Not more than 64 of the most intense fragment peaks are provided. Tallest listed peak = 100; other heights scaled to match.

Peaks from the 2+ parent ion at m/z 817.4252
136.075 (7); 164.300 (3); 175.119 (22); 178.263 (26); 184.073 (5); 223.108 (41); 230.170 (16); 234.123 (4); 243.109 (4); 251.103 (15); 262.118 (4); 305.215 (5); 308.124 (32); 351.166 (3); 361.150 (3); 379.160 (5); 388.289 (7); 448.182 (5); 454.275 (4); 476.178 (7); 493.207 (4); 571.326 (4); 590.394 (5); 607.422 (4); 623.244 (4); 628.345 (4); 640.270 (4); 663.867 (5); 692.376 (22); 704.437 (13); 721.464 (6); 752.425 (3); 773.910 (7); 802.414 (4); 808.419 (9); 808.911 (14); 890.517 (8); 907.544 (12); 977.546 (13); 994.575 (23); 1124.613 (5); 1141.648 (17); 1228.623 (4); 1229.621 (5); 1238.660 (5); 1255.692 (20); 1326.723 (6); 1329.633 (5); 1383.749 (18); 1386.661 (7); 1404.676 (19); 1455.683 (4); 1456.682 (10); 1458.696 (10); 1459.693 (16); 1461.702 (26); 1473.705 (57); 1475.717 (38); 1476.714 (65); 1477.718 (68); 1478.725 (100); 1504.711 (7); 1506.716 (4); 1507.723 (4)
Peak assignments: 175.119 (y1 +R), 607.422 (y2 +K[TMTpro]), 721.464 (y3 +N), 907.544 (y4 +W), 994.575 (y5 +S), 1141.648 (y6 +F), 571.326 (y6^2), 1255.692 (y7 +N), 628.345 (y7^2), 1326.723 (y8 +A), 663.867 (y8^2), 1383.749 (y9 +G), 692.376 (y9^2), 773.910 (y10^2 +Y), 251.103 (b2 +SY), 308.124 (b3 +G), 379.160 (b4 +A), 493.207 (b5 +N), 640.270 (b6 +F), 590.394 (y2-17), 704.437 (y3-17), 890.517 (y4-17), 977.546 (y5-17), 1124.613 (y6-17), 1238.660 (y7-17), 361.150 (b4-18), 476.178 (b5-17), 623.244 (b6-17), 223.108 (a2), 351.166 (a4), 808.419 (precursor-18^2), 808.911 (precursor-17^2), 234.123 (int NF-28), 243.109 (int GAN), 262.118 (int NF), 136.075 (imm Y), 305.215 (intact tag)
Candidates, best first: {"SYGANFSWNK[TMTpro]R": 0.99}
Molecular formula: C68[13C]7H109N19[15N]2O20
Theoretical neutral mass: 1632.8333 Da
Precursor error: +1.5 ppm
Share of listed intensity explained: 42%
Cleavages seen: 10 of 10
Source protein: NADH dehydrogenase [ubiquinone] iron-sulfur protein 4, mitochondrial (Ndufs4, Q9CXZ1)
Organism: Mus musculus
Order taken from the database: none

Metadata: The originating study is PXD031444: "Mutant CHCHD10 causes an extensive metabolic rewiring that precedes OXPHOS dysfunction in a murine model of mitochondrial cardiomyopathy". Organism: Mus musculus. Conditions of this sample: material: heart. Protein cleavage by trypsin. Instrument: Orbitrap Fusion Lumos; fragmentation: HCD.